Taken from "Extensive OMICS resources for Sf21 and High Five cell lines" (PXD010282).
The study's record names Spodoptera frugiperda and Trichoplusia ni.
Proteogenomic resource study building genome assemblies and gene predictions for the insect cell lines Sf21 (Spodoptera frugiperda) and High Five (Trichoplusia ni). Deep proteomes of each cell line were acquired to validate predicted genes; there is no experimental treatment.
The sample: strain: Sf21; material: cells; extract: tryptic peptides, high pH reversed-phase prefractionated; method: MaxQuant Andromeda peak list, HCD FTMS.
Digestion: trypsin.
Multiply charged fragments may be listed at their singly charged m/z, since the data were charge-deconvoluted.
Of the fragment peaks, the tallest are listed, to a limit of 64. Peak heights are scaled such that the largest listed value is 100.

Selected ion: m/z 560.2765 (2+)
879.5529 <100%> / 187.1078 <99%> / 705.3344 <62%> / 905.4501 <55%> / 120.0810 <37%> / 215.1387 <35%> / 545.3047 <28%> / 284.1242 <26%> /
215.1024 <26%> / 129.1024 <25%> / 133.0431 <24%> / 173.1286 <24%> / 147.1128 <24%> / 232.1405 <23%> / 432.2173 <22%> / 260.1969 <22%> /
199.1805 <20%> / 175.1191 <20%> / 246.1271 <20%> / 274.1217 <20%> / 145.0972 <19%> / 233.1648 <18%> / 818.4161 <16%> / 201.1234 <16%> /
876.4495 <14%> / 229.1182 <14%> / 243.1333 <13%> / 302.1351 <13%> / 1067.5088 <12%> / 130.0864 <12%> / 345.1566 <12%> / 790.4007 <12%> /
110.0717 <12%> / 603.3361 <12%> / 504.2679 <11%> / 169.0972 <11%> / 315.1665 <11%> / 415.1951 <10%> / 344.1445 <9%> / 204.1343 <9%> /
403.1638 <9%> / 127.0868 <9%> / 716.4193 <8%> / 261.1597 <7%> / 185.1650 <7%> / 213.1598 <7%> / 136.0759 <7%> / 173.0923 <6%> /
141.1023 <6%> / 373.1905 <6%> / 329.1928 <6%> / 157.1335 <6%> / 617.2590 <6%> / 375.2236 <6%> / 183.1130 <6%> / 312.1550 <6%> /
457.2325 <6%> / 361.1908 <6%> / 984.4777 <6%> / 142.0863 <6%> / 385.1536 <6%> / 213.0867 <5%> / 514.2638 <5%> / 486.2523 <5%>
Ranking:
1. DVSLC[Carbamidomethyl]LAEGR 99%
PTMs: carbamidomethylation on C5
Formula: C45H78N14O17S
Calculated mass: 1118.5390 Da
Mass error: -0.5 ppm
Cleavages seen: 7 of 9
Precursor neutral mass: 1118.538 Da
Order taken from the database: D1-V2, A7-E8
Annotated peaks: 175.12 y1+ +R, 232.14 y2+ +G, 432.22 y4+ +AE, 545.30 y5+ +L, 705.33 y6+ +C[Carbamidomethyl], 818.42 y7+ +L, 905.45 y8+ +S, 215.10 b2+ +DV, 302.14 b3+ +S, 415.20 y4-NH3+, 284.12 b3-H2O+, 187.11 a2+, 345.16 int(C[Carbamidomethyl]LA), 133.04 Imm-C(cam)